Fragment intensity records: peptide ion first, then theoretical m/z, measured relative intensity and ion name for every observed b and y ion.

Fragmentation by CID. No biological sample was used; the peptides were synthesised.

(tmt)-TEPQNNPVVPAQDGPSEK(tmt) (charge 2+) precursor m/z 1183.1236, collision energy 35
376.276	4	y1
460.260	11	b2
505.318	2	y2
592.350	1	y3
685.372	4	b4
689.403	5	y4
746.425	86	y5
799.415	10	b5
861.452	8	y6
913.458	37	b6
953.497	4	y16^2
989.510	4	y7
1010.510	6	b7
1060.547	3	y8
1109.579	37	b8
1157.600	100	y9
1208.647	77	b9
1256.668	18	y10
1355.737	1	y11
1376.737	4	b11
1452.790	25	y12
1504.796	3	b12
1566.833	4	y13
1619.823	31	b13
1676.844	1	b14
1680.875	1	y14
1905.987	7	y16
1989.972	2	b17

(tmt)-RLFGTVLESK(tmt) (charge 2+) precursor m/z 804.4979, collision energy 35
376.276	45	y1
386.271	23	b1
452.284	3	b6^2
463.308	92	y2
481.790	7	y7^2
499.355	7	b2
555.324	1	y8^2
573.348	13	b8^2
592.350	26	y3
611.866	2	y9^2
616.864	4	b9^2
646.424	11	b3
703.445	8	b4
705.434	32	y4
903.561	21	b6
905.551	13	y6
962.572	19	y7
1016.645	14	b7
1109.640	29	y8
1145.688	100	b8
1222.724	47	y9
1232.720	18	b9

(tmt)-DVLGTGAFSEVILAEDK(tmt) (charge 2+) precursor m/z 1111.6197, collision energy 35
345.197	35	b1
376.276	100	y1
444.266	42	b2
491.303	25	y2
557.350	62	b3
573.334	6	y8^2
614.371	25	b4
616.850	10	y9^2
620.345	33	y3
690.385	8	y10^2
691.382	83	y4
715.419	35	b5
725.903	17	y11^2
754.414	23	y12^2
772.440	33	b6
804.466	48	y5
804.938	35	y13^2
833.448	21	y14^2
843.477	56	b7
889.991	12	y15^2
917.551	56	y6
939.525	15	y16^2
990.546	56	b8
1016.619	52	y7
1077.578	44	b9
1145.661	17	y8
1206.620	48	b10
1232.694	46	y9
1305.689	44	b11
1379.762	50	y10
1418.773	62	b12
1450.799	23	y11
1507.821	27	y12
1531.857	40	b13
1602.894	19	b14
1608.868	6	y13
1665.890	42	y14
1731.937	12	b15
1778.974	19	y15
1846.964	69	b16
1878.042	21	y16

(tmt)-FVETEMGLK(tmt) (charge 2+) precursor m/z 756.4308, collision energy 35
376.276	62	y1
377.239	65	b1
454.260	2	y6^2
476.307	42	b2
489.360	15	y2
546.381	60	y3
605.350	84	b3
677.422	100	y4
706.397	31	b4
806.464	29	y5
835.440	86	b5
907.512	91	y6
966.480	40	b6
1023.502	38	b7
1036.555	72	y7
1135.623	76	y8
1136.586	72	b8

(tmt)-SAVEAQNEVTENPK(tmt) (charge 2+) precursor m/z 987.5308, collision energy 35
317.202	7	b1
376.276	19	y1
388.239	18	b2
473.328	100	y2
487.308	27	b3
587.371	35	y3
616.350	50	b4
687.387	29	b5
716.414	18	y4
815.446	32	b6
817.462	52	y5
916.530	32	y6
929.489	20	b7
1045.573	15	y7
1058.532	41	b8
1157.600	47	b9
1159.616	32	y8
1258.648	18	b10
1287.674	23	y9
1358.711	42	y10
1387.690	44	b11
1487.754	29	y11
1501.733	76	b12
1586.822	12	y12
1598.786	2	b13
1657.859	8	y13

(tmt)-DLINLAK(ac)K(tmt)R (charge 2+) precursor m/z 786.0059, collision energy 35
345.197	21	b1
458.281	14	b2
500.827	6	y6^2
532.377	5	y2
557.369	3	y7^2
571.365	11	b3
613.911	100	y8^2
685.408	16	b4
698.950	15	b8^2
702.482	7	y3
773.519	10	y4
798.492	5	b5
869.529	7	b6
886.604	10	y5
1000.646	17	y6
1039.635	4	b7
1113.731	11	y7
1226.815	13	y8
1396.893	10	b8

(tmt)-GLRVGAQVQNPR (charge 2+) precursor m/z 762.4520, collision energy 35
272.172	18	y2
287.192	4	b1
386.215	5	y3
392.256	2	b6^2
400.276	5	b2
456.285	4	b7^2
505.819	5	b8^2
514.273	25	y4
556.377	26	b3
562.818	7	y10^2
569.848	29	b9^2
613.342	16	y5
619.360	11	y11^2
626.870	100	b10^2
655.445	26	b4
675.396	26	b11^2
712.467	8	b5
741.400	64	y6
783.504	5	b6
812.437	4	y7
869.459	29	y8
911.562	9	b7
968.527	41	y9
1010.631	11	b8
1138.689	26	b9
1237.712	2	y11
1252.732	66	b10
1349.785	23	b11

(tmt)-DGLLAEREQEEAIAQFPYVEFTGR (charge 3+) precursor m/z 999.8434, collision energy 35
345.197	17	b1
480.257	4	y4
492.787	1	b7^2
515.303	2	b3
557.309	1	b8^2
609.299	2	y5
621.338	2	b9^2
628.387	3	b4
685.859	7	b10^2
699.424	5	b5
708.367	2	y6
750.381	8	b11^2
785.899	12	b12^2
828.466	9	b6
842.441	11	b13^2
871.431	3	y7
877.960	11	b14^2
878.931	10	y15^2
941.989	17	b15^2
942.960	16	y16^2
968.484	37	y8
984.568	2	b7
1015.523	9	b16^2
1064.050	1	b17^2
1085.532	5	y18^2
1113.610	1	b8
1115.552	12	y9
1145.581	4	b18^2
1185.572	3	y20^2
1195.115	2	b19^2
1241.669	3	b9
1243.611	6	y10
1259.637	5	b20^2
1298.656	2	y22^2
1314.648	11	y11
1327.167	100	y23^2
1383.695	1	b22^2
1412.206	6	b23^2
1427.732	3	y12
1498.769	5	y13
1499.754	4	b11
1570.791	1	b12
1627.812	3	y14
1683.875	1	b13

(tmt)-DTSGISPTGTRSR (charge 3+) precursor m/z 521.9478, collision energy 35
175.119	10	y1
260.154	2	y4^2
262.151	8	y2
288.664	4	y5^2
339.188	3	y6^2
345.197	19	b1
387.714	67	y7^2
418.252	3	y3
431.230	34	y8^2
446.245	13	b2
533.277	6	b3
559.799	23	y11^2
576.321	11	y5
590.298	64	b4
610.323	73	y12^2
651.846	20	b11^2
677.369	8	y6
695.362	28	b12^2
703.382	100	b5
774.422	20	y7
790.414	51	b6
861.454	4	y8
887.467	2	b7

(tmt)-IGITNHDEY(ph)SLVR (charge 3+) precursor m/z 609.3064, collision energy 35
175.119	6	y1
274.187	8	y2
343.254	11	b1
359.170	2	y5^2
387.271	6	y3
400.276	12	b2
423.691	5	y6^2
433.258	34	b6^2
474.303	18	y4
481.205	13	y7^2
490.772	78	b7^2
513.360	28	b3
549.734	79	y8^2
555.293	36	b8^2
614.407	12	b4
657.280	7	y10^2
676.808	26	b9^2
713.822	4	y11^2
717.333	38	y5
720.324	26	b10^2
728.450	100	b5
742.332	9	y12^2
776.866	8	b11^2
826.400	43	b12^2
846.376	55	y6
865.509	4	b6
961.403	86	y7
980.536	2	b7
1098.462	5	y8

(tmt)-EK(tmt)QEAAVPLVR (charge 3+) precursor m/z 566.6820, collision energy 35
175.119	10	y1
359.213	15	b1
422.768	11	b3^2
484.324	18	y4
487.290	46	b4^2
522.808	25	b5^2
558.327	56	b6^2
583.393	5	y5
607.861	100	b7^2
654.430	10	y6
656.387	15	b8^2
670.417	19	y10^2
712.929	45	b9^2
716.471	1	b2
725.467	22	y7
762.464	19	b10^2
854.509	6	y8
973.572	1	b4
982.568	4	y9
1115.646	2	b6
1214.714	8	b7

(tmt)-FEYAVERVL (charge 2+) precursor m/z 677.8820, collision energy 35
231.170	3	y2
377.239	12	b1
387.271	7	y3
489.766	21	y8^2
506.281	29	b2
516.314	2	y4
562.801	100	b7^2
612.335	51	b8^2
615.382	3	y5
669.345	12	b3
686.420	3	y6
740.382	12	b4
839.450	13	b5
849.483	23	y7
968.493	11	b6
978.525	12	y8
1124.594	7	b7

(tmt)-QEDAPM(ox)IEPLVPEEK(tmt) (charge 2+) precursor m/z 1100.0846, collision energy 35
358.229	2	b1
376.276	4	y1
487.271	8	b2
505.318	8	y2
585.334	1	y8^2
602.298	54	b3
673.335	25	b4
731.414	100	y4
770.388	1	b5
830.482	9	y5
917.424	3	b6
943.566	2	y6
1030.508	10	b7
1040.619	39	y7
1159.550	26	b8
1169.661	9	y8
1282.746	2	y9
1369.687	7	b10
1468.755	41	b11
1526.834	13	y11
1597.871	19	y12
1694.851	2	b13
1712.898	2	y13
1823.893	2	b14